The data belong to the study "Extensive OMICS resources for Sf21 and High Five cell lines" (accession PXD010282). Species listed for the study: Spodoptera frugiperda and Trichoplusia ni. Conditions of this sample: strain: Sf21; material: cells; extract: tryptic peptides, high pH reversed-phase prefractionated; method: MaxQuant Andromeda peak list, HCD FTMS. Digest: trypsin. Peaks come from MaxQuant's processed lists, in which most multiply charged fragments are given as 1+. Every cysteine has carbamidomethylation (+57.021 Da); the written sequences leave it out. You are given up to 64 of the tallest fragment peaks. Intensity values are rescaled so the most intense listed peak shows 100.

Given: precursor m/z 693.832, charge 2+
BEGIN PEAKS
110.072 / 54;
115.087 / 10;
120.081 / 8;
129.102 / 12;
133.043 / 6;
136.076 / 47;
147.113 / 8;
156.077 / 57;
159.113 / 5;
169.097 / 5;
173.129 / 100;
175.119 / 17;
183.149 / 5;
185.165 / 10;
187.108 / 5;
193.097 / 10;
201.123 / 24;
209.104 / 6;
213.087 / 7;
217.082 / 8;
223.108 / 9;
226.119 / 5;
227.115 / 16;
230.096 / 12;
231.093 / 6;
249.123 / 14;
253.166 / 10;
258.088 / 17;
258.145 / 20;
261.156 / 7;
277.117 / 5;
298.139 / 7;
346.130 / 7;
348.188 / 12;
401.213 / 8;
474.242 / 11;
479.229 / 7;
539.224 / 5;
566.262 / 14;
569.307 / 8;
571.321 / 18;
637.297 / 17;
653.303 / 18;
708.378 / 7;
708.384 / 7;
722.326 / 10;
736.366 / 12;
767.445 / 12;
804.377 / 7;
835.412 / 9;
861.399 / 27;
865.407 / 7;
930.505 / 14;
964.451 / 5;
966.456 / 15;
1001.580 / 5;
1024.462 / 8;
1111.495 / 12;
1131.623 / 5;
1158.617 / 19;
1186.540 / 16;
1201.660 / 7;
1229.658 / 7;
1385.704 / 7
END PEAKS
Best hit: SIGYTEVASMSNK, probability 99%
Formula: C58H95N15O22S
Monoisotopic mass: 1385.6497 Da
Matched intensity: 36%
Bonds covered: 11 of 12
Neutral mass: 1385.649 Da
Marked peaks:
129.102,y_1-H2O
136.076,immonium Y
147.113,y_1
173.129,a_2
201.123,b_2
258.145,b_3
261.156,y_2
348.188,y_3
479.229,y_4
566.262,y_5
637.297,y_6
736.366,y_7
865.407,y_8
966.456,y_9
1186.540,y_11